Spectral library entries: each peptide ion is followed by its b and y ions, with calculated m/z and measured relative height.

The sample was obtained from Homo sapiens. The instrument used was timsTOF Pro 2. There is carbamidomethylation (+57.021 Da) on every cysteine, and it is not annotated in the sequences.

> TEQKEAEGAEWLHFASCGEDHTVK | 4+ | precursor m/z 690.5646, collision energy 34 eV
231.098 0.63 b2+ | 344.169 0.41 b6++ | 347.229 0.75 y3+ | 393.193 0.46 y7++ | 472.720 0.69 b9++ | 473.208 0.54 y8++
484.288 0.22 y4+ | 487.251 0.49 b4+ | 516.724 0.64 y9++ | 537.241 0.88 b10++ | 599.315 0.35 y5+ | 616.294 0.79 b5+
625.777 0.59 y11++ | 630.281 0.75 b11++ | 686.823 0.86 b12++ | 687.331 0.34 b6+ | 694.307 0.80 y12++ | 728.357 0.76 y6+
750.849 0.48 y13++ | 755.352 0.54 b13++ | 785.379 0.47 y7+ | 816.373 0.30 b7+ | 843.888 0.62 y14++ | 864.405 0.23 b15++
873.395 0.35 b8+ | 908.410 1.00 y15++ | 943.928 0.06 y16++ | 944.432 0.17 b9+ | 945.409 0.35 y8+ | 972.439 0.58 y17++
1016.447 0.59 b18++ | 1032.442 0.27 y9+ | 1036.960 0.50 y18++ | 1072.479 0.25 y19++ | 1073.475 0.70 b10+ | 1103.479 0.41 y10+
1201.047 0.29 y21++ | 1250.547 0.58 y11+ | 1259.554 0.27 b11+ | 1372.638 0.25 b12+

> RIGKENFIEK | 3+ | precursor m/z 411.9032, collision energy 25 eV
270.192 0.36 b2+ | 276.155 0.81 y2+ | 327.214 0.28 b3+ | 349.701 0.66 b6++ | 390.200 0.28 y6++ | 423.235 1.00 b7++
455.309 0.60 b4+ | 536.308 0.44 y4+ | 544.298 0.43 b9++ | 584.352 0.45 b5+ | 650.351 0.52 y5+ | 698.394 0.46 b6+
779.393 0.34 y6+ | 845.463 0.29 b7+ | 958.547 0.21 b8+

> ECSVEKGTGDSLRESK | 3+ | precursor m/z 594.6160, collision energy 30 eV
290.081 0.63 b2+ | 360.206 0.76 y6++ | 589.312 0.76 y11++ | 632.373 0.35 y5+ | 653.833 0.60 y12++ | 703.368 0.77 y13++
710.330 0.49 b13++ | 746.884 0.35 y14++ | 774.852 1.00 b14++ | 818.368 0.36 b15++ | 826.899 0.68 y15++ | 891.453 0.18 y8+
1049.522 0.43 y10+

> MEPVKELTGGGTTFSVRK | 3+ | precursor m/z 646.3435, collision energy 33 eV
261.090 0.36 b2+ | 303.214 0.16 y2+ | 369.219 0.40 y6++ | 402.282 0.25 y3+ | 419.743 0.20 y7++ | 448.253 0.50 y8++
457.212 0.27 b4+ | 464.744 0.30 b8++ | 476.764 0.30 y9++ | 489.314 0.34 y4+ | 505.275 0.29 y10++ | 555.799 0.32 y11++
612.341 0.41 y12++ | 636.383 0.35 y5+ | 676.862 0.46 y13++ | 714.349 0.05 b6+ | 737.430 0.18 y6+ | 740.910 1.00 y14++
790.444 0.41 y15++ | 827.433 0.22 b7+ | 838.478 0.13 y7+ | 838.970 0.31 y16++ | 895.500 0.23 y8+ | 895.959 0.32 b17++
903.491 0.30 y17++ | 928.481 0.22 b8+ | 952.521 0.08 y9+ | 985.502 0.23 b9+ | 1009.543 0.30 y10+ | 1099.545 0.03 b11+
1110.590 0.14 y11+ | 1200.593 0.17 b12+ | 1223.674 0.15 y12+ | 1301.641 0.16 b13+

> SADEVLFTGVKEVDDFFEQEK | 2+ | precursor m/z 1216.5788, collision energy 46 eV
827.393 1.00 y6+ | 942.420 0.99 y7+ | 1019.504 1.00 b10+ | 1057.447 0.55 y8+ | 1569.743 0.43 y13+

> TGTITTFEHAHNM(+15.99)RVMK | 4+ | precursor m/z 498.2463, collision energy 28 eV
501.752 0.40 y8++ | 530.259 0.41 b10++ | 570.282 0.21 y9++ | 575.304 0.18 b6+ | 634.803 0.31 y10++ | 680.358 0.24 y5+
708.337 0.33 y11++ | 758.861 1.00 y12++ | 809.385 0.50 y13++ | 865.927 0.31 y14++ | 916.451 0.10 y15++ | 1002.497 0.13 y8+

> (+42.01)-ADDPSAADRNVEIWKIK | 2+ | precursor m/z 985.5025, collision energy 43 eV
388.292 0.59 y3+ | 574.371 0.42 y4+ | 687.455 0.98 y5+ | 941.396 0.95 b9+ | 1283.550 1.00 b12+ | 1396.634 0.67 b13+

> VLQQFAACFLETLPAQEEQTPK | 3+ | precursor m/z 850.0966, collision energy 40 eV
244.166 0.13 y2+ | 341.218 0.24 b3+ | 469.277 0.19 b4+ | 473.272 0.02 y4+ | 514.256 0.44 y9++ | 570.798 0.26 y10++
602.314 0.25 y5+ | 616.345 0.16 b5+ | 687.382 0.26 b6+ | 731.357 0.06 y6+ | 758.420 0.18 b7+ | 859.416 0.19 y7+
918.450 0.25 b8+ | 931.454 0.11 y16++ | 1027.505 1.00 y9+ | 1065.519 0.19 b9+ | 1140.589 0.19 y10+ | 1178.603 0.10 b10+
1241.637 0.10 y11+ | 1307.645 0.17 b11+ | 1370.680 0.14 y12+ | 1408.693 0.13 b12+ | 1521.777 0.02 b13+

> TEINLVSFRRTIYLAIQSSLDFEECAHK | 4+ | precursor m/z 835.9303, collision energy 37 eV
355.209 0.49 y3+ | 387.166 0.36 y6++ | 458.225 0.36 b4+ | 460.700 0.60 y7++ | 515.240 0.79 y4+ | 518.214 0.66 y8++
571.309 0.57 b5+ | 574.756 0.61 y9++ | 644.282 0.39 y5+ | 773.325 0.36 y6+ | 889.502 0.59 b15++ | 904.477 0.22 b8+
920.393 0.37 y7+ | 946.044 0.38 b16++ | 1010.073 0.74 b17++ | 1035.420 1.00 y8+ | 1053.589 0.39 b18++ | 1097.105 0.55 b19++
1148.504 0.16 y9+ | 1153.647 0.57 b20++ | 1211.160 0.28 b21++ | 1235.536 0.34 y10+ | 1322.568 0.58 y11+

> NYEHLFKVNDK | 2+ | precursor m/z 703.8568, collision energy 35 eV
544.215 0.62 b4+ | 603.346 1.00 y5+ | 657.299 0.10 b5+ | 750.414 0.67 y6+ | 863.499 0.60 y7+ | 1000.557 0.65 y8+
1031.531 0.17 b8+ | 1129.600 0.44 y9+